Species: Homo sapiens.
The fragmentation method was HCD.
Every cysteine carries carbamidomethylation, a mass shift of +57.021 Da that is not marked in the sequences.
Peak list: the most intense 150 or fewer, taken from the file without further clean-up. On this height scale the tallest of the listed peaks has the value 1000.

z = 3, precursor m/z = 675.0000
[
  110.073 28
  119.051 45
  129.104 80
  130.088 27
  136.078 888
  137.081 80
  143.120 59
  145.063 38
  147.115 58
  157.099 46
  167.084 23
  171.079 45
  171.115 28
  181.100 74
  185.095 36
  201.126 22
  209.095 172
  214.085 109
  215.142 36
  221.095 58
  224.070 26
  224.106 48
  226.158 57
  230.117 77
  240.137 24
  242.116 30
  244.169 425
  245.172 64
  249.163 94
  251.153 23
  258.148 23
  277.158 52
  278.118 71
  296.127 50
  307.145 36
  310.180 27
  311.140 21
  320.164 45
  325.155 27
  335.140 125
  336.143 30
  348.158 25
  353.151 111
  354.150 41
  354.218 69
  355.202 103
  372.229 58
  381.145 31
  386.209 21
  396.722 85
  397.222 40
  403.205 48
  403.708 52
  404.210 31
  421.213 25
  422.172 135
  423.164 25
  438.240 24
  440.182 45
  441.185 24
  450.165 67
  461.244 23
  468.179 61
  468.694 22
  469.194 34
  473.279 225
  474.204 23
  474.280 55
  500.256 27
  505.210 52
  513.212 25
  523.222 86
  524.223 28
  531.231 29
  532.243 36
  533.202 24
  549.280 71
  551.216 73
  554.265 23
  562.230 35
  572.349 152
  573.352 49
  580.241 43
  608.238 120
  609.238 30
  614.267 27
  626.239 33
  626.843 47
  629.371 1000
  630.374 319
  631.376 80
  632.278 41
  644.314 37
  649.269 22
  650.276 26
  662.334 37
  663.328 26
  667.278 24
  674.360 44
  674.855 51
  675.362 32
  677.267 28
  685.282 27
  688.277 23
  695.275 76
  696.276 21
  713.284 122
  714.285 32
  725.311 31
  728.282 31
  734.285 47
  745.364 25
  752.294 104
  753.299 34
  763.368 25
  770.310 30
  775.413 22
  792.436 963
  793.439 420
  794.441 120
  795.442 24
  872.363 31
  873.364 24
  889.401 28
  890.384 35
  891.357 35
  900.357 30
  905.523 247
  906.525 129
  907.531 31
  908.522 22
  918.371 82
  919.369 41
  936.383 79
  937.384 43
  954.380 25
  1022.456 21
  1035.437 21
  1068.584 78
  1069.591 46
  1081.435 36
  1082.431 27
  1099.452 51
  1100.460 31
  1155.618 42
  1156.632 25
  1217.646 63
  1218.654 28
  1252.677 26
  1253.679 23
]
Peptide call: (ac)-QPGGSTGSGPSYLYGVTQPK, 99%
Molecular formula: C89H135N23O31
Cleavages seen: 13 of 19
Annotated peaks:
129.104: y1-H2O
130.088: y1-NH3
136.078: Imm-Y
137.081: Imm-Y 13C
145.063: internal GS
147.115: y1
157.099: internal GV
167.084: internal PS-H2O
171.079: b1
185.095: internal PS
201.126: internal VT
221.095: internal YG
224.106: internal SGP-H2O
226.158: y2-H2O
230.117: internal TQ
240.137: a2
242.116: internal SGP
244.169: y2
245.172: y2 13C
249.163: internal YL-CO
258.148: internal GVT
277.158: internal YL
307.145: b3-H2O
320.164: internal YGV
325.155: b3
348.158: internal PSY
354.218: y3-H2O
355.202: y3-NH3
372.229: y3
386.209: internal GVTQ
396.722: y7 2+
397.222: y7 2+ 13C
421.213: internal YGVT
461.244: internal PSYL
473.279: y4
474.280: y4 13C
572.349: y5
573.352: y5 13C
626.843: y11 2+
629.371: y6
630.374: y6 13C
631.376: y6 13C2
775.413: y7-NH3
792.436: y7
793.439: y7 13C
794.441: y7 13C2
795.442: y7 13C3
905.523: y8
906.525: y8 13C
907.531: y8 13C2
1068.584: y9
1069.591: y9 13C
1155.618: y10
1156.632: y10 13C
1252.677: y11
1253.679: y11 13C